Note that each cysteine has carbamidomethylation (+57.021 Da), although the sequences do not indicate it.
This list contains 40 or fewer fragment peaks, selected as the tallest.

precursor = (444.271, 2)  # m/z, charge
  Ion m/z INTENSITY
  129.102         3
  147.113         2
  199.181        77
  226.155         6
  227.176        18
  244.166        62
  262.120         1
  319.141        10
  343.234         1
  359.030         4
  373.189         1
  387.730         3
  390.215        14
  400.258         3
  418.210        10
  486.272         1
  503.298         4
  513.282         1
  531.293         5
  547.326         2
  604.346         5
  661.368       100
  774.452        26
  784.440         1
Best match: LLGGFGVPK
Match confidence: very high
PTMs: none | Backbone bonds with an ion: 8 of 8 | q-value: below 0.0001 | Source protein: Lipoprotein (FEAC_11300, A0A0D8FY41) | Residues: 54-62 | Protein's organism: Ferrimicrobium acidiphilum | Measured neutral mass: 886.527 Da | Stretches of unproven order: none
Labelled peaks: 129.102 y1-H2O; 147.113 y1; 199.181 a2; 226.155 y2-H2O; 227.176 b2; 244.166 y2; 262.120 GGF internal; 319.141 GGFG internal; 343.234 y3; 387.730 y8++; 400.258 y4; 547.326 y5; 604.346 y6; 661.368 y7; 774.452 y8

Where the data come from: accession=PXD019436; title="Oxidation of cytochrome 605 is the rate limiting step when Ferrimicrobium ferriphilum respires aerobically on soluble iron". Sample: Ferrimicrobium acidiphilum DSM 19497. Recorded for this sample: strain: DSM 19497; material: cells. Digestion was done with trypsin. How were the spectra acquired? On Orbitrap Fusion, using HCD.